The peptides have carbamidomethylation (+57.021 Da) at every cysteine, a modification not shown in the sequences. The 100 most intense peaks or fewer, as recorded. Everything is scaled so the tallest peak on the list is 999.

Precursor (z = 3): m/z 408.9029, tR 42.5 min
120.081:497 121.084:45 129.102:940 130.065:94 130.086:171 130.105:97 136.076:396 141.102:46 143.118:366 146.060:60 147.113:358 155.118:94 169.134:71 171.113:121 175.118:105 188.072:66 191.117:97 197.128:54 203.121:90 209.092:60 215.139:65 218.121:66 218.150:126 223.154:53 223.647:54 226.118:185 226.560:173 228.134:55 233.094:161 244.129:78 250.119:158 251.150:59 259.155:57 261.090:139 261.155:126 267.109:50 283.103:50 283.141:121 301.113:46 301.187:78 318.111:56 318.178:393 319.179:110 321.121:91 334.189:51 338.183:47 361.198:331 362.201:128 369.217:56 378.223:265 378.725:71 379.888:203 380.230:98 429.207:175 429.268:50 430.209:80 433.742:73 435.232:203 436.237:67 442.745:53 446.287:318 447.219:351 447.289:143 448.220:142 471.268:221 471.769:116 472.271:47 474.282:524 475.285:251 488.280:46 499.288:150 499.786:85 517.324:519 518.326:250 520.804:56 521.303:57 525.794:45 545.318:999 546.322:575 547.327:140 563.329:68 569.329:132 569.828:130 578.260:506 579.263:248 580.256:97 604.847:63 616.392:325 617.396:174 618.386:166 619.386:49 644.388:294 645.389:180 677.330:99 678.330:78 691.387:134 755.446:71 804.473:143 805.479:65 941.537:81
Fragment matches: 147.113 y1 +K; 218.150 y2 +A; 618.386 y6; 755.446 y7 +H; 378.223 y7 2+; 442.745 y8 2+ +E; 499.288 y9 2+ +L; 228.134 b3 +GGL; 129.102 y1-H2O; 130.086 y1-NH3; 369.217 y7-H2O 2+; 433.742 y8-H2O 2+; 130.105 y1-H2O isotope; 378.725 y7 2+ isotope; 499.786 y9 2+ isotope; 619.386 y6 isotope
Interpretation: GGLLEHSLTVAK, 0.90
PTMs: none; Chemical formula: C54H93N15O17; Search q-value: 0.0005; From protein: Domain HDIG-containing protein (Ferpe_1269, H9UCV6); Protein's organism: Fervidobacterium pennivorans; Precursor neutral mass: 1223.687 Da; Order not fixed by the main ion series: G1-L3, S7-V10

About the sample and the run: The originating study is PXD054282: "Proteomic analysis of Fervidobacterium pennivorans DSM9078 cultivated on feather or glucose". The sample originates from Fervidobacterium pennivorans DSM 9078. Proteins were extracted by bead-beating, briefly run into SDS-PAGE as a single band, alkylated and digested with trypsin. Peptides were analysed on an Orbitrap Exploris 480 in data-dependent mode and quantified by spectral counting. The sample: strain: DSM 9078; genome: CP003260. Digest: trypsin. Note that the instrument was Orbitrap Exploris 480.